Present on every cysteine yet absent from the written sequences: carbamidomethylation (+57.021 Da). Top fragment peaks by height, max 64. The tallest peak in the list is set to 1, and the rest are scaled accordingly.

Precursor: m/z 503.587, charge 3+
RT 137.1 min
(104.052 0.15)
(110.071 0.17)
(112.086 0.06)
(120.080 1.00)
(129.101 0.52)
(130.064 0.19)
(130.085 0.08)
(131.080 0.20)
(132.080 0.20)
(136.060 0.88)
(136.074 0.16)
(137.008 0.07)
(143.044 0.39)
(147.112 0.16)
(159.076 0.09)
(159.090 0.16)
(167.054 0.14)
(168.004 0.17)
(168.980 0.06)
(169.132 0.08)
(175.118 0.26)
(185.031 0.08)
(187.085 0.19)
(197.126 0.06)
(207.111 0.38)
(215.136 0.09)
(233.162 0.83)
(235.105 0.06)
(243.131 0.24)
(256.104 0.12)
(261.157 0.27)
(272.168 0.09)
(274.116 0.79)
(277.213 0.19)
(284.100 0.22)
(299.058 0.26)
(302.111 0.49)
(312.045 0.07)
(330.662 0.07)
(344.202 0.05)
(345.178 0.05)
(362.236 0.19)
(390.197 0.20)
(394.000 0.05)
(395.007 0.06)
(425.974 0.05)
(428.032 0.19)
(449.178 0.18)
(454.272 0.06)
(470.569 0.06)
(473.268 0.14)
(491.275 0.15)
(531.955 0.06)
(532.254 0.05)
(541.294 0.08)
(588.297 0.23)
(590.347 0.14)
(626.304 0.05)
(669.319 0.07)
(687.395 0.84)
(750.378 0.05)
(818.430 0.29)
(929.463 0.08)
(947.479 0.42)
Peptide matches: {"DWFIEMPVESKK": "99%"}
Matched intensity: 58%
Bond coverage: 9 of 11
Interpreted peaks: immonium M = 104.052, immonium F = 120.080, y1-H2O = 129.101, y1-NH3 = 130.085, y1 = 147.112, immonium W = 159.090, int(PV-CO) = 169.132, int(PV) = 197.126, int(IE-CO) = 215.136, int(FI-CO) = 233.162, int(IE) = 243.131, int(FI) = 261.157, a2 = 274.116, b2-H2O = 284.100, b2 = 302.111, y6++ = 344.202, y3 = 362.236, int(FIE) = 390.197, b3 = 449.178, y4-H2O = 473.268, y4 = 491.275, int(PVESK) = 541.294, y5 = 590.347, y6 = 687.395, y7 = 818.430, y8-H2O = 929.463, y8 = 947.479

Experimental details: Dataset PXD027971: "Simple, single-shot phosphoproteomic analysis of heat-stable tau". The study covers Macaca mulatta and Rattus norvegicus. The protease here was trypsin. The instrument used was Q Exactive.